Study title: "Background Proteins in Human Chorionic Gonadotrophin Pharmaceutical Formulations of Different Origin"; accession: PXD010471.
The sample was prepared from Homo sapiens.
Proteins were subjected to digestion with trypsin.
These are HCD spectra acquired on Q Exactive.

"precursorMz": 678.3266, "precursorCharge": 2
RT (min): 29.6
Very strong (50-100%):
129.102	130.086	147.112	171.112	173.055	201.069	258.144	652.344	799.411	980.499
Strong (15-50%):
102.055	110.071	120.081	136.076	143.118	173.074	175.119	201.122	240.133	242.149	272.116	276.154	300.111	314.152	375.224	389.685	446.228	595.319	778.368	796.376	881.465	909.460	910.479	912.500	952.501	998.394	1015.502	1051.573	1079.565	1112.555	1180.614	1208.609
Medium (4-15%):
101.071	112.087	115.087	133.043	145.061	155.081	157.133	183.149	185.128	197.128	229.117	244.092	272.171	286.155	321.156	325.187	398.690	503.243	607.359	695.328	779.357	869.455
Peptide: DGAPCIFGGTVYR
Posterior probability: 99%
Precursor mass error: +3.4 ppm
Bonds covered: 8 of 12
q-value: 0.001
Protein: CCN family member 2 (CCN2, P29279)
Species: Homo sapiens
Stretches of unproven order: D1-G2, G9-Y12
Peak annotations: immonium R-NH3 (112.087), immonium F (120.081), immonium Y (136.076), a2+ (145.061), b2+ (173.055), y1+ (175.119), internal GTV-H2O (240.133), b3+ (244.092), internal GTV (258.144), internal PCI (314.152), y2-NH3+ (321.156), y5+ (595.319), y6+ (652.344), y7+ (799.411), y8+ (912.500), y9+ (1015.502), y10+ (1112.555)